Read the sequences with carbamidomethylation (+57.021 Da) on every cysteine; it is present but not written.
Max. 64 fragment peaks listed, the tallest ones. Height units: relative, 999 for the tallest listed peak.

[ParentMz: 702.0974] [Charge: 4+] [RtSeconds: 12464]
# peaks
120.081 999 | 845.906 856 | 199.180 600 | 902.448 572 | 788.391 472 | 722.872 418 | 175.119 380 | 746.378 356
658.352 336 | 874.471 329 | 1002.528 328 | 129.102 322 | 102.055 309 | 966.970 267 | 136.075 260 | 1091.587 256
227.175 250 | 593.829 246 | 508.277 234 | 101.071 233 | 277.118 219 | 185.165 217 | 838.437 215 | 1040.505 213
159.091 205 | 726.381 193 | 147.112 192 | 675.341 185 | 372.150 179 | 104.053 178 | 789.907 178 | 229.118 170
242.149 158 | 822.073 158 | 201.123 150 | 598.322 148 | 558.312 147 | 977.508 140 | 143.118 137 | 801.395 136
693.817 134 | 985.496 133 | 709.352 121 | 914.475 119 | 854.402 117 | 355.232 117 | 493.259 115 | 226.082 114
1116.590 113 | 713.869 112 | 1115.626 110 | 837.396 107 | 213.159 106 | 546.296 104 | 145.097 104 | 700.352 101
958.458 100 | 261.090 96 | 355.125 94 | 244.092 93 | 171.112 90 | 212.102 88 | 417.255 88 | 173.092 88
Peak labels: 120.081 [imm(F)], 845.906 [y14++], 199.180 [a2], 902.448 [y15++], 788.391 [y13++], 722.872 [y12++], 175.119 [y1], 746.378 [y6], 658.352 [y11++], 874.471 [y7], 1002.528 [y8], 102.055 [imm(E)], 966.970 [y16++], 227.175 [b2], 593.829 [y10++], 101.071 [imm(Q)], 277.118 [internal FE], 1040.505 [y17++], 726.381 [b6], 675.341 [y5], 372.150 [internal QNE], 104.053 [imm(M)], 229.118 [internal LD], 242.149 [internal LQ], 201.123 [internal LD-CO], 598.322 [b5], 558.312 [y9++], 985.496 [y8-NH3], 709.352 [b6-NH3], 355.232 [b3], 493.259 [y8-NH3++], 226.082 [internal NE-H2O], 713.869 [y12-H2O++], 837.396 [y14-NH3++], 546.296 [y4], 958.458 [y16-NH3++], 261.090 [internal ME], 244.092 [internal NE], 417.255 [y3]
Candidate sequences:
* LLQNEQFELDMEEAIQKAEENKR	99%
Chemical formula: C119H193N33O43S | Calculated monoisotopic mass: 2804.3651 Da | Precursor mass error: -1.6 ppm | Cleavages seen: 19 of 22 | From protein: Meiosis-specific nuclear structural protein 1 (MNS1, Q8NEH6) | Protein positions: 59-81 | Neutral mass: 2804.360 Da

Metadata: The material is from Homo sapiens. Enzyme used for proteolysis: trypsin. MS/MS fragmentation: HCD.